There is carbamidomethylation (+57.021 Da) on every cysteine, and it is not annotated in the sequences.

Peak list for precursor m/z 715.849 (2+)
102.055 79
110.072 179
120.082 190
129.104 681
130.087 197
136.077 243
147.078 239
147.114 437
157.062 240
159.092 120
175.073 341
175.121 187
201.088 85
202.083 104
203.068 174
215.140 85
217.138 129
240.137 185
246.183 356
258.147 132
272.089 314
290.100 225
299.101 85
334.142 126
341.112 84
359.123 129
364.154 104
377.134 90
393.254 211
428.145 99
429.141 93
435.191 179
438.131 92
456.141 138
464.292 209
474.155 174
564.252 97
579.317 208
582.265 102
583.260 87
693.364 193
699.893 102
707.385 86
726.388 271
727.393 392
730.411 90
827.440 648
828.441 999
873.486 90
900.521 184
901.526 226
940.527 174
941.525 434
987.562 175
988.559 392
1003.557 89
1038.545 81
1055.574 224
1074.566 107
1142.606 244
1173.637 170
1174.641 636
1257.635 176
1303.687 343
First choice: SSDSNLTFDAFVK (99%)
PTMs: none; Elemental formula: C63H95N15O23; Calculated monoisotopic mass: 1429.6725 Da; Explained intensity: 42%; Observed mass: 1429.683 Da; Residues the ladder does not order: none
Peaks accounted for:
  120.082 F immonium
  129.104 y1-H2O
  130.087 y1-NH3
  147.078 a2
  147.114 y1
  157.062 b2-H2O
  175.073 b2
  246.183 y2
  272.089 b3-H2O
  290.100 b3
  334.142 int FDA
  359.123 b4-H2O
  364.154 int TFD
  377.134 b4
  393.254 y3
  435.191 int TFDA
  464.292 y4
  474.155 b5-NH3
  579.317 y5
  726.388 y6
  827.440 y7
  940.527 y8

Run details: Proteins were digested with trypsin. MS/MS on Orbitrap Fusion Lumos, fragmentation by HCD.